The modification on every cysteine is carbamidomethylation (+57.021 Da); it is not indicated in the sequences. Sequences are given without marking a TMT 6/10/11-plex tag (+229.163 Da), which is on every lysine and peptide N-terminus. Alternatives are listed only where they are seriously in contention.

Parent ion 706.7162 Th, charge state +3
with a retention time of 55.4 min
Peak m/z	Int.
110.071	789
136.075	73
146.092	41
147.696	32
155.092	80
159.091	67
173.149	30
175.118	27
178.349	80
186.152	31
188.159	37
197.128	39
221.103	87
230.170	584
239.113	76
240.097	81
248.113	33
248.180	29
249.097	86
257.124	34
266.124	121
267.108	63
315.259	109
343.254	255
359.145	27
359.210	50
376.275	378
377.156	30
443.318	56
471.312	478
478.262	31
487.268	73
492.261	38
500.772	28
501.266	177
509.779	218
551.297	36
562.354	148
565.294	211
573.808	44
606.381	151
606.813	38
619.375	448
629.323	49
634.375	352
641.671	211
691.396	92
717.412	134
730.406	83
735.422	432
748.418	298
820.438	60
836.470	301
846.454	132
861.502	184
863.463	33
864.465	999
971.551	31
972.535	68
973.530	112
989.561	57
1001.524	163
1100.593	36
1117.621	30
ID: LQYTEHQQLEGWK
Confidence in the match: 0.99
Chemical formula: C91[13C]8H150N22[15N]2O27
Calculated monoisotopic mass: 2117.1311 Da
Intensity explained: 83%
Identified fragments: b5 at 864.465; imm(H) at 110.071; intact tag at 230.170; b2 at 471.312; y3 at 619.375; b4 at 735.422; y1 at 376.275; b3 at 634.375; a5 at 836.470; y4 at 748.418; b1 at 343.254; b7²⁺ at 565.294; y5 at 861.502; b6²⁺ at 501.266; b6 at 1001.524; a3 at 606.381; y2 at 562.354; b4-H2O at 717.412; b5-H2O at 846.454; int. HQ at 266.124; a6 at 973.530; a1 at 315.259; int. EH-H2O at 249.097; y4-H2O at 730.406; int. EH-CO at 239.113; imm(Y) at 136.075; y6-NH3 at 972.535; imm(W) at 159.091; int. EH at 267.108; y6 at 989.561; a2 at 443.318; b8²⁺ at 629.323; b6-H2O²⁺ at 492.261; y7-NH3 at 1100.593; int. QQ at 257.124; y6-H2O at 971.551; y7 at 1117.621

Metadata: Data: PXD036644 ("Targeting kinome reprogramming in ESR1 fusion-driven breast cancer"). The study covers Homo sapiens and Mus musculus. Sample conditions: material: patient-derived xenograft tumor; clinical group: ER-positive breast cancer; fraction: 05. Enzymatic digestion was performed using trypsin. Acquisition details: instrument LTQ Orbitrap, fragmentation HCD.